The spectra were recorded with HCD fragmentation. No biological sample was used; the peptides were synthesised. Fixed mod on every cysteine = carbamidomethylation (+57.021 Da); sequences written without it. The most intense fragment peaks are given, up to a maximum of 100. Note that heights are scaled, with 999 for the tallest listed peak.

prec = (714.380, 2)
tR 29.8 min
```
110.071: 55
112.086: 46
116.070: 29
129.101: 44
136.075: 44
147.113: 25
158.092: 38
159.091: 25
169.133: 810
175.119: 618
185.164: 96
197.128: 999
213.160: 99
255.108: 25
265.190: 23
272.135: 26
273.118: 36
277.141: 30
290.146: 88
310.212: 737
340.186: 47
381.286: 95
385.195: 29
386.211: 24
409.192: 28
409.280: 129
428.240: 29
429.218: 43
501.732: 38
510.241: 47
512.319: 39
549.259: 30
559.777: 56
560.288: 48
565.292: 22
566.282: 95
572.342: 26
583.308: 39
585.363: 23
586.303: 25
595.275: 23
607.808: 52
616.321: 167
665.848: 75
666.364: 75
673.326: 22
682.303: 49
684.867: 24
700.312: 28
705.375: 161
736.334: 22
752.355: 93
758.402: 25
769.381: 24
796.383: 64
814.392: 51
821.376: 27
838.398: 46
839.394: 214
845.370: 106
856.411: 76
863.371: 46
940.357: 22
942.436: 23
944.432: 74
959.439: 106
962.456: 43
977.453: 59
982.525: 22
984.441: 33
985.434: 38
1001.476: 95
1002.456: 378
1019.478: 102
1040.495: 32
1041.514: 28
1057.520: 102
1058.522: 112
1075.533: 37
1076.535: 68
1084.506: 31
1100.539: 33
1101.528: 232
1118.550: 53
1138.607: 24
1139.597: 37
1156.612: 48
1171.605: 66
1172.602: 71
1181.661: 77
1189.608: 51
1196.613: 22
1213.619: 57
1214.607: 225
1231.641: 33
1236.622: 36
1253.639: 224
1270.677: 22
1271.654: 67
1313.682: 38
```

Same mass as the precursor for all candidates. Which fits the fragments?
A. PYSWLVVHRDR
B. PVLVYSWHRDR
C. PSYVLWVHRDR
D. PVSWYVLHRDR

Choice B (PVLVYSWHRDR). How many b and y ions does each candidate match? 7 for A, 20 for B, 7 for C and 10 for D.

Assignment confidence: almost certain, 99%
Peak annotations: 110.071 -> Imm-H, 112.086 -> Imm-R-NH3, 136.075 -> Imm-Y, 158.092 -> y1-NH3, 159.091 -> Imm-W, 169.133 -> a2, 175.119 -> y1, 185.164 -> internal VL-CO, 197.128 -> b2, 213.160 -> internal VL, 272.135 -> y2-H2O, 273.118 -> y2-NH3, 290.146 -> y2, 310.212 -> b3, 381.286 -> a4, 385.195 -> y5++, 409.192 -> internal HRD, 409.280 -> b4, 428.240 -> y3-H2O, 429.218 -> y3-NH3, 501.732 -> y7-NH3++, 510.241 -> y7++, 559.777 -> y8++, 565.292 -> y4-H2O, 566.282 -> y4-NH3, 572.342 -> b5, 583.308 -> y4, 595.275 -> internal WHRD, 607.808 -> y9-NH3++, 616.321 -> y9++, 665.848 -> y10++, 705.375 -> prec-H2O++, 752.355 -> y5-NH3, 769.381 -> y5, 838.398 -> y6-H2O, 839.394 -> y6-NH3, 856.411 -> y6, 982.525 -> b8, 1001.476 -> y7-H2O, 1002.456 -> y7-NH3, 1019.478 -> y7, 1100.539 -> y8-H2O, 1101.528 -> y8-NH3, 1118.550 -> y8, 1138.607 -> b9, 1213.619 -> y9-H2O, 1214.607 -> y9-NH3, 1231.641 -> y9, 1236.622 -> b10-NH3, 1253.639 -> b10, 1313.682 -> y10-NH3